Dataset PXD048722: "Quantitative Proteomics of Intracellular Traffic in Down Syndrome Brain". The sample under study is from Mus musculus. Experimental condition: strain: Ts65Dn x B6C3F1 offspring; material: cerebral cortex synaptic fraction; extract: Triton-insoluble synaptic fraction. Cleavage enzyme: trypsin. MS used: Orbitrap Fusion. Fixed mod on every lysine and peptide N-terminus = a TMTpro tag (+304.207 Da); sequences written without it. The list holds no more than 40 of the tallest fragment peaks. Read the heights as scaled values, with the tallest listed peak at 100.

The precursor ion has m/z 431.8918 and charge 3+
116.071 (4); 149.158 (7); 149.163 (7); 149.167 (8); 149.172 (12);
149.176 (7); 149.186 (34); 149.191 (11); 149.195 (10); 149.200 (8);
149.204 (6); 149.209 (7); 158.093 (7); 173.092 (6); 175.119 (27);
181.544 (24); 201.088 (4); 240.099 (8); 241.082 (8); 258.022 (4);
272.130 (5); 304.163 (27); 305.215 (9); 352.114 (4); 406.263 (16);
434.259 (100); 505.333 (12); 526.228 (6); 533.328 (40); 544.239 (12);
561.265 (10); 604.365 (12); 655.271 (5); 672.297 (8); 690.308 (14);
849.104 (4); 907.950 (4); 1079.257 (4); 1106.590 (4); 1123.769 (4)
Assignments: 175.119 y1 +R | 304.163 y2 +E | 561.265 y4 +QE | 690.308 y5 +E | 434.259 b1 +E | 533.328 b2 +V | 604.365 b3 +A | 158.093 y1-NH3 | 544.239 y4-NH3 | 272.130 y4-H2O(2+) | 672.297 y5-H2O | 406.263 a1 | 505.333 a2 | 173.092 int AE-CO | 201.088 int AE | 305.215 intact tag
Proposed sequence: EVAEQEER (99%)
Mods: only the fixed ones
Monoisotopic mass: 1292.6533 Da
Error: +0.2 ppm
Share of listed intensity explained: 61%
Neutral mass: 1292.654 Da